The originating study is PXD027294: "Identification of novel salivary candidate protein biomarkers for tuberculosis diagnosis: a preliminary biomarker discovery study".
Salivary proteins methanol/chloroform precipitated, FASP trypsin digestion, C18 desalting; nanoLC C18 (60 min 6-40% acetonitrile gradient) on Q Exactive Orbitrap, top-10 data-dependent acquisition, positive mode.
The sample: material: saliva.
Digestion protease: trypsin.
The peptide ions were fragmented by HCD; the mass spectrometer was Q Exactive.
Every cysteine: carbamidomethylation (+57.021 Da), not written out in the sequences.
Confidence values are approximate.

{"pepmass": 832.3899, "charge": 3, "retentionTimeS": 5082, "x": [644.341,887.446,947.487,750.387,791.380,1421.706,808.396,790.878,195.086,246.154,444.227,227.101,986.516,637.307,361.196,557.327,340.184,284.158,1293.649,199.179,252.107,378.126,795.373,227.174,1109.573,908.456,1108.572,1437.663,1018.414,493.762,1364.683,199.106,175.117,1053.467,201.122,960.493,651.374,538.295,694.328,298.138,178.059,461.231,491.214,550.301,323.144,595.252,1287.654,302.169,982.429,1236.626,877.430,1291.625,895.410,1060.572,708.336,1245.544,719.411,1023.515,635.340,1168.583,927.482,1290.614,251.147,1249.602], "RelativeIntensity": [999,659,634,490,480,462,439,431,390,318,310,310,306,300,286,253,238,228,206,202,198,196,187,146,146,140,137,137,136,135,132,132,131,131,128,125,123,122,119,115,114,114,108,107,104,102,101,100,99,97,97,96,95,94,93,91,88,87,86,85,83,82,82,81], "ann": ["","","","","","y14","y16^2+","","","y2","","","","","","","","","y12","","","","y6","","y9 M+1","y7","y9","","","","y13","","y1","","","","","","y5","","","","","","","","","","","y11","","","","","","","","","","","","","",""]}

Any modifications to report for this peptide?
No, none.

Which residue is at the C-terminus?
Arginine, i.e. R.

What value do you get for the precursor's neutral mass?
Computed: 2494.148 Da. Method: (m/z − 1.00728) × 3.

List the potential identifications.
1. DNHDNQRGHGAGGASILTFWDAR: almost certain, 99%

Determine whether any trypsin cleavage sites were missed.
1, after R7.